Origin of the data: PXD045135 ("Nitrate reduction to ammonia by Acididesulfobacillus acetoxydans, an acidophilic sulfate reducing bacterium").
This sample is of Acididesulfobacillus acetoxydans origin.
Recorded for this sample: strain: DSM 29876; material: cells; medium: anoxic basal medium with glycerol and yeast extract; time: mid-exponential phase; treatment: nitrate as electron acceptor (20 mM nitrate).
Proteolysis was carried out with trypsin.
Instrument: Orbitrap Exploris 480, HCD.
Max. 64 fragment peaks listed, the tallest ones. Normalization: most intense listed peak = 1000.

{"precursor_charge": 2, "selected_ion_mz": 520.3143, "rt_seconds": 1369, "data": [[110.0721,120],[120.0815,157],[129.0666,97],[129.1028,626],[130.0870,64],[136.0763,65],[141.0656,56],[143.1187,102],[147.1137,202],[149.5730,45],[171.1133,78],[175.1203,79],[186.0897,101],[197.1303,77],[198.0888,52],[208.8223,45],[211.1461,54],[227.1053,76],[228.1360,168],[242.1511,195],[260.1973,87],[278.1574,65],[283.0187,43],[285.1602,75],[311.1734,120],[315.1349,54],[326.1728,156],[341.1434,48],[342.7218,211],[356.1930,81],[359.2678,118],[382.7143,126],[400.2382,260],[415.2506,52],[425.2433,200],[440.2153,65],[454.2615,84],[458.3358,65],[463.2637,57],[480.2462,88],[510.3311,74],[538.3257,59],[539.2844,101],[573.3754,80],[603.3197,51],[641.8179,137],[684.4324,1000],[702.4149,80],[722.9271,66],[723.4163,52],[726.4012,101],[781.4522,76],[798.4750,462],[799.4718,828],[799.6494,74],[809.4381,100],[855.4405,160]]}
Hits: {"AGLNPEVVLK": "99%"}
Modifications: none
Monoisotopic mass: 1038.6073 Da
Mass error: +6.4 ppm
Cleavages seen: 7 of 9
Protein match: 2-hydroxy-3-oxopropionate reductase (DEACI_1128, A0A8S0Y2A9)
Organism: Acididesulfobacillus acetoxydans
Residues whose order the peaks leave open: A1-G2, P5-E6
Fragment annotation:
b2: 129.0666
y1-H2O: 129.1028
y1-NH3: 130.0870
y1: 147.1137
b3: 242.1511
y2: 260.1973
internal PEV: 326.1728
y6^2: 342.7218
b4: 356.1930
y3: 359.2678
internal PEVV: 425.2433
internal NPEV: 440.2153
y4: 458.3358
internal PEVVL: 538.3257
y6: 684.4324
y7-NH3: 781.4522
y7: 798.4750